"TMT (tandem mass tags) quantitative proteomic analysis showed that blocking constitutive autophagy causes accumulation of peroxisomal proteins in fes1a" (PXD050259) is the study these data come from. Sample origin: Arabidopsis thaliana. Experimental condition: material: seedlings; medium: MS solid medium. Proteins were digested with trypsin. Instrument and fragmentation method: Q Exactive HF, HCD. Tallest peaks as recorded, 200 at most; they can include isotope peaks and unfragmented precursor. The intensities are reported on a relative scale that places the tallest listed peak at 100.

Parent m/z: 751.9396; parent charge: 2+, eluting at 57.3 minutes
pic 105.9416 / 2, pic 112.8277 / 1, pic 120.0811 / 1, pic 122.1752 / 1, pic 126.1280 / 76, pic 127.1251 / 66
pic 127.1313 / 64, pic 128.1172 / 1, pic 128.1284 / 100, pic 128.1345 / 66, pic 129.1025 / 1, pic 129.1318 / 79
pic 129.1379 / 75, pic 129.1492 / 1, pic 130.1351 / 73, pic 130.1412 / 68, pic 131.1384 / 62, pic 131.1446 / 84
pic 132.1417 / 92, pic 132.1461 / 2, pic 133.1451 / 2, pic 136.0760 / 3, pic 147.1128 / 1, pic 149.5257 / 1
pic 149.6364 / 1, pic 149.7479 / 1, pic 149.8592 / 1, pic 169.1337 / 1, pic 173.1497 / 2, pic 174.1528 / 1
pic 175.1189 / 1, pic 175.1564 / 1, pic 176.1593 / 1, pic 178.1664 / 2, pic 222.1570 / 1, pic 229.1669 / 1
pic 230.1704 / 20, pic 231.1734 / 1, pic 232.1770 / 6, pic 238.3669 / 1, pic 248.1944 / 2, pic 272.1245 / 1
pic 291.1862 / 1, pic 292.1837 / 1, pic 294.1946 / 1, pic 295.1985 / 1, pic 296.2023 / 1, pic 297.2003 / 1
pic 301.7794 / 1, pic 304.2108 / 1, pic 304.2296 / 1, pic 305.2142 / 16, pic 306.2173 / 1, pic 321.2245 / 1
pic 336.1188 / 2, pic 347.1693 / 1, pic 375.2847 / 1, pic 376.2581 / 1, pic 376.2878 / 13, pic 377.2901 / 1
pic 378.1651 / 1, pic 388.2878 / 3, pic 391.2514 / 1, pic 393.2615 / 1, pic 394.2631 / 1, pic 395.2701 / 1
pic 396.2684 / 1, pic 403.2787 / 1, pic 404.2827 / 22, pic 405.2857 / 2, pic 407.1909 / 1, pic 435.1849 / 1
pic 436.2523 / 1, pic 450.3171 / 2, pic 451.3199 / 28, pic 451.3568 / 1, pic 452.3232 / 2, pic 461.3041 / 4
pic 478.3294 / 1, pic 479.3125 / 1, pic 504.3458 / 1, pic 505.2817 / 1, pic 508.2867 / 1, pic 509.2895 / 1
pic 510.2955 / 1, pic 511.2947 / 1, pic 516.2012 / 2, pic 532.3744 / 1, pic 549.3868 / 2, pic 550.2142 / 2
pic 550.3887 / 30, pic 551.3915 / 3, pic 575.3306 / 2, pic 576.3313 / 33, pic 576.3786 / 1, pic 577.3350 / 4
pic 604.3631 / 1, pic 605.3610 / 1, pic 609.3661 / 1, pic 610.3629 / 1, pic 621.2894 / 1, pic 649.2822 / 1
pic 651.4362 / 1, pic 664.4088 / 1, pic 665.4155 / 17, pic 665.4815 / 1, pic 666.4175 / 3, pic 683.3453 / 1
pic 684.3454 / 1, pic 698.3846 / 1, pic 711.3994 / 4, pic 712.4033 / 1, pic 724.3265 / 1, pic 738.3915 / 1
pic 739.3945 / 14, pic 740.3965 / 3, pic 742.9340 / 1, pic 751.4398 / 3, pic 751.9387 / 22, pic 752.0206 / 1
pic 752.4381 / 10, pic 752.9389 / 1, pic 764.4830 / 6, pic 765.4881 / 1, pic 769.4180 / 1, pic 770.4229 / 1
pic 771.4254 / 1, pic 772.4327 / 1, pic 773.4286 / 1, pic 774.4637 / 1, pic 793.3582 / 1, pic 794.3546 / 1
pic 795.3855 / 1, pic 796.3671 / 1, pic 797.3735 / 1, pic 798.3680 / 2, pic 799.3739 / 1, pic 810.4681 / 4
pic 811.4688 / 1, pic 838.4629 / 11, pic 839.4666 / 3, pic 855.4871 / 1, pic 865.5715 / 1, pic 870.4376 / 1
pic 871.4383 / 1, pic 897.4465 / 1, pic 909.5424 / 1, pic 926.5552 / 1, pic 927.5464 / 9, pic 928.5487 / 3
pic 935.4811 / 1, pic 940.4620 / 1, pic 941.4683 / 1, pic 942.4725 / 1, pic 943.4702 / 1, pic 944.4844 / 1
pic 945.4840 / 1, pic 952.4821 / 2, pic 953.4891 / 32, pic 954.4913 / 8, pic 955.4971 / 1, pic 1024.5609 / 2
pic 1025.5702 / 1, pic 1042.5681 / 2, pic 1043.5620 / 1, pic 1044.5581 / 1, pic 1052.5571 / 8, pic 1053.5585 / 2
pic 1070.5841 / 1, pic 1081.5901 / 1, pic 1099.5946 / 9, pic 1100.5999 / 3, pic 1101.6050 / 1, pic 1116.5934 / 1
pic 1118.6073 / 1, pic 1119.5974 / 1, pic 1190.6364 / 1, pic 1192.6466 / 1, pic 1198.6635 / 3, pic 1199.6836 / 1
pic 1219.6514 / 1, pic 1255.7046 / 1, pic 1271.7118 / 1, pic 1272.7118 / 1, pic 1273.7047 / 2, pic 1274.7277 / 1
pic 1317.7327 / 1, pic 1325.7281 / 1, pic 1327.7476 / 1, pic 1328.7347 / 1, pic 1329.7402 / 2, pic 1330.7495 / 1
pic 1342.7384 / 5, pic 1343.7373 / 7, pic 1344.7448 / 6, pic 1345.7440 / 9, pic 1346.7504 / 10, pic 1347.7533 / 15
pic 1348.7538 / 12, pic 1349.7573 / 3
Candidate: (+304.21)-VGDYVDVK(+304.21) (0.99)
Elemental formula: C56[13C]14H113N11[15N]4O20 | Calculated monoisotopic mass: 1501.8637 Da | Error: +0.6 ppm | Intensity explained: 86% | Bonds covered: 7 of 7 | Precursor neutral mass: 1501.865 Da | Order not fixed by the main ion series: none
Labelled peaks:
reporter ion 126.1280
reporter ion 127.1251
reporter ion 127.1313
reporter ion 128.1284
reporter ion 128.1345
reporter ion 129.1318
reporter ion 129.1379
reporter ion 130.1351
reporter ion 130.1412
reporter ion 131.1384
reporter ion 131.1446
reporter ion 132.1417
reporter ion 132.1461
reporter ion 133.1451
imm Y 136.0760
cleaved tag 305.2142
cleaved tag isotope 306.2173
internal-GDY 336.1188
a1 376.2878
a1 isotope 377.2901
internal-DYV 378.1651
b1 404.2827
b1 isotope 405.2857
internal-GDYV 435.1849
y1 451.3199
y1 isotope 452.3232
b2 461.3041
y2-H2O 532.3744
y2 550.3887
y2 isotope 551.3915
b3 576.3313
b3 isotope 577.3350
y3 665.4155
y3 isotope 666.4175
a4 711.3994
a4 isotope 712.4033
b4 739.3945
b4 isotope 740.3965
p-H2O++ 742.9340
p++ 751.9387
p++ isotope 752.4381
p++ 2nd isotope 752.9389
y4 764.4830
y4 isotope 765.4881
a5 810.4681
a5 isotope 811.4688
b5 838.4629
b5 isotope 839.4666
y5-H2O 909.5424
y5 927.5464
y5 isotope 928.5487
b6-H2O 935.4811
b6 953.4891
b6 isotope 954.4913
b6 2nd isotope 955.4971
y6-H2O 1024.5609
y6-H2O isotope 1025.5702
y6 1042.5681
b7 1052.5571
b7 isotope 1053.5585
y7-H2O 1081.5901
y7 1099.5946
y7 isotope 1100.5999
y7 2nd isotope 1101.6050